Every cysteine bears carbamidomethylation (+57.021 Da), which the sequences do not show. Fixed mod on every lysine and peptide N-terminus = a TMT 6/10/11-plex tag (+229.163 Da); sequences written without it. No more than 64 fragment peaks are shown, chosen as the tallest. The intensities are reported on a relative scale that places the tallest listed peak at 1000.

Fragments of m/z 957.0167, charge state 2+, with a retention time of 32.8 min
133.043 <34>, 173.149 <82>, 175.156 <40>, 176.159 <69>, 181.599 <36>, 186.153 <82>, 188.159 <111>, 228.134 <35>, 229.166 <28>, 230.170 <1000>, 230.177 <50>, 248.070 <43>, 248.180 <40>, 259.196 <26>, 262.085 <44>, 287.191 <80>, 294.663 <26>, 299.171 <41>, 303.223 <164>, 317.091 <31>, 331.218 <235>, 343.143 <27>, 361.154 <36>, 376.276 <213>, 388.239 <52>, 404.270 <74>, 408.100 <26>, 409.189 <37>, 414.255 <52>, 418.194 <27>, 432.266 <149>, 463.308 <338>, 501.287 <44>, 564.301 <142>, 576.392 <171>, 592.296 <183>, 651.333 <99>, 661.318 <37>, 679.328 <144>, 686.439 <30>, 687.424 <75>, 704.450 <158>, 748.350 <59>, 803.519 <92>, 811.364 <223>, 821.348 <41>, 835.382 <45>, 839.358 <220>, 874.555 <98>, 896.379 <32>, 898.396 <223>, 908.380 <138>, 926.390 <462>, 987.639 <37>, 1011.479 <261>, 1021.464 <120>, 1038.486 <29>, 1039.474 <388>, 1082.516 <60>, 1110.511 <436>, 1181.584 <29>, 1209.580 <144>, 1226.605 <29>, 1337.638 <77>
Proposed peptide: TTCSCSLAVQLSK
Confidence: 99%
Mods: only the fixed ones
Theoretical neutral mass: 1912.0164 Da
Precursor mass error: +1.3 ppm
Bonds covered: 12 of 12
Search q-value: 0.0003
Source protein: ATPase Get3 (Get3, G3V9T7)
Location: 51-63
Taxon: Rattus norvegicus
Precursor neutral mass: 1912.019 Da
Annotation: y1 +K (376.276); y2 +S (463.308); y3 +L (576.392); y4 +Q (704.450); y5 +V (803.519); y6 +A (874.555); y7 +L (987.639); b1 +T (331.218); b2 +T (432.266); b3 +C (592.296); b4 +S (679.328); b5 +C (839.358); b6 +S (926.390); b7 +L (1039.474); b8 +A (1110.511); b9 +V (1209.580); b10 +Q (1337.638); y4-H2O (686.439); y4-NH3 (687.424); b2-H2O (414.255); b4-H2O (661.318); b5-H2O (821.348); b6-H2O (908.380); b7-H2O (1021.464); a1 (303.223); a2 (404.270); a3 (564.301); a4 (651.333); a5 (811.364); a6 (898.396); a7 (1011.479); a8 (1082.516); a9 (1181.584); internal VQ (228.134); internal CS (248.070); internal TC (262.085); internal AVQ (299.171); internal CSL-H2O (343.143); internal CSL (361.154); internal CSC (408.100); C(cam) immonium (133.043); cleaved tag (230.170)

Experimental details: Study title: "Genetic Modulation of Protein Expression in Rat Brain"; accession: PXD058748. Sampled organism(s): Rattus norvegicus. Experimental condition: material: whole brain. The peptides come from proteins digested with trypsin. Mass spectrometer Orbitrap Fusion, fragmentation HCD.